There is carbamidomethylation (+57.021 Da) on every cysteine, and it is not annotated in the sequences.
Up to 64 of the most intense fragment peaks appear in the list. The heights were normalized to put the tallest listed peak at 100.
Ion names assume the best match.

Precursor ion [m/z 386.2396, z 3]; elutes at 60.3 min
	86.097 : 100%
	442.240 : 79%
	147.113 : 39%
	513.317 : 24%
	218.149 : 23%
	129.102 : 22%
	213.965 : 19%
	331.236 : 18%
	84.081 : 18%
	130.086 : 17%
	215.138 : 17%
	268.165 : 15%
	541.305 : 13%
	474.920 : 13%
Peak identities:
| m/z | ion |
|---|---|
| 147.113 | y1 +K |
| 218.149 | y2 +A |
| 331.236 | y3 +L |
| 442.240 | b4 |
| 541.305 | b5 +V |
| 129.102 | y1-H2O |
| 130.086 | y1-NH3 |
| 513.317 | a5 |
| 215.138 | int(TI) |
| 84.081 | K-NH3 immonium |
| 86.097 | L/I immonium |
Interpretation: RLDGVATILAK
Conf.: near certain, 99%
Elemental formula: C51H93N15O15; Calculated monoisotopic mass: 1155.6976 Da; Precursor error: -0.5 ppm; Intensity explained: 89%; Backbone bonds with an ion: 5 of 10; Precursor neutral mass: 1155.697 Da

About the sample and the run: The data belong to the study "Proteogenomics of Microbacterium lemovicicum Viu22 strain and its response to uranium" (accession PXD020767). Material from Microbacterium sp. LEw-1055 was analysed. Shotgun proteomics of the bacterium Microbacterium lemovicicum Viu22 exposed to 10 µM uranyl nitrate versus an untreated control, sampled at 30 min, 4 h and 24 h. Proteins were identified against a database derived from the strain's complete genome. Experimental condition: strain: Viu22. For digestion, trypsin was used. MS/MS acquired on Q Exactive HF.